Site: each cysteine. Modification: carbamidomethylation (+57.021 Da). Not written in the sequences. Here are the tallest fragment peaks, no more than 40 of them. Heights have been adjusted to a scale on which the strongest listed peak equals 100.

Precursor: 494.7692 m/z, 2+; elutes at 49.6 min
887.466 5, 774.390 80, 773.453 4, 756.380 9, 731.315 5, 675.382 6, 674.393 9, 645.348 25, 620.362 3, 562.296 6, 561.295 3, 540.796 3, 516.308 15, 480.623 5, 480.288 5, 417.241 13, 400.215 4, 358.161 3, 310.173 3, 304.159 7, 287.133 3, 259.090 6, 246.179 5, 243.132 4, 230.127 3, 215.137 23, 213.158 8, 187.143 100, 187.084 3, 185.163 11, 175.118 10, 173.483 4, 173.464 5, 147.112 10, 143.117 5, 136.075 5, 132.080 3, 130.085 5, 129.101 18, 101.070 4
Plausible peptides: {"TLEEVIER": "50%", "TIEEVIER": "50%"}
Leucine and isoleucine cannot be told apart here.
Neutral mass: 987.524 Da
Ions assigned (first sequence):
887.466 5 y7, 774.390 80 y6, 773.453 4 ?, 756.380 9 y6-H2O, 731.315 5 ?, 675.382 6 ?, 674.393 9 ?, 645.348 25 y5, 620.362 3 ?, 562.296 6 ?, 561.295 3 ?, 540.796 3 ?, 516.308 15 y4, 480.623 5 ?, 480.288 5 ?, 417.241 13 y3, 400.215 4 y3-NH3, 358.161 3 ?, 310.173 3 ?, 304.159 7 y2, 287.133 3 y2-NH3, 259.090 6 EE internal, 246.179 5 ?, 243.132 4 LE internal, 230.127 3 ?, 215.137 23 b2, 213.158 8 VI internal, 187.143 100 a2, 187.084 3 ?, 185.163 11 VI-CO internal, 175.118 10 y1, 173.483 4 ?, 173.464 5 ?, 147.112 10 ?, 143.117 5 ?, 136.075 5 ?, 132.080 3 ?, 130.085 5 ?, 129.101 18 ?, 101.070 4 ?

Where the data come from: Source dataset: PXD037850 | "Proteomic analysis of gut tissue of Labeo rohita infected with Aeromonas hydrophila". The sample was sourced from Labeo rohita. The sample: material: intestine tissue; treatment: vehicle (PBS injection); time: 48 hours post infection. Digestion protease: trypsin. Instrument: Orbitrap Fusion, HCD.